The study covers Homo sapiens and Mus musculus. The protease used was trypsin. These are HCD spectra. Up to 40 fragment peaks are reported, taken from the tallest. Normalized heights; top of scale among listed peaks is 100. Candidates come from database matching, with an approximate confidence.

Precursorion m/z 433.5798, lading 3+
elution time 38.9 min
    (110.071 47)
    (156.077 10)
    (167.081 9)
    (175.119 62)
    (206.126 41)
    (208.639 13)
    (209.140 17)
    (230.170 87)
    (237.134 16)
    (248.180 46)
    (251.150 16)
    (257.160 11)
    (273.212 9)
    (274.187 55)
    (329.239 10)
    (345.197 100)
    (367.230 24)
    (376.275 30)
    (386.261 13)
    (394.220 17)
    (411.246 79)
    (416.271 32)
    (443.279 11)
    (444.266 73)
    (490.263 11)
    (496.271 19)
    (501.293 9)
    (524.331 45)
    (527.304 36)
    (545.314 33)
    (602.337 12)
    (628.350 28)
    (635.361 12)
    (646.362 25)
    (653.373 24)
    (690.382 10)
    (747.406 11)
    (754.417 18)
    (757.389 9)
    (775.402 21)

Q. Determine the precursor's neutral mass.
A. 1297.718 Da, obtained as 3 × (m/z − 1.00728).

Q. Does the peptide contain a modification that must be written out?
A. Yes. To be listed: a TMT 6/10/11-plex tag on the N-terminus.

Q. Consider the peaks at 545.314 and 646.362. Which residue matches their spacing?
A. A difference of 101.048 is observed; it matches threonine (T), residue mass 101.048.

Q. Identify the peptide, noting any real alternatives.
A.
#1 [TMT6plex]-DVTTELHVR, probability 0.99

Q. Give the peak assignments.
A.
imm. H 110.071
y1 175.119
y3++ 206.126
int. HV-CO 209.140
cleaved tag 230.170
int. HV 237.134
int. LH 251.150
y2-NH3 257.160
y2 274.187
b1 345.197
y3-NH3 394.220
y3 411.246
a2 416.271
b2 444.266
y4 524.331
b3-H2O 527.304
b3 545.314
b4-H2O 628.350
y5-H2O 635.361
b4 646.362
y5 653.373
a5 747.406
y6 754.417
b5-H2O 757.389
b5 775.402

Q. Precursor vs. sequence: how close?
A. m/z calculated: 433.5804. Resulting error: -1.3 ppm.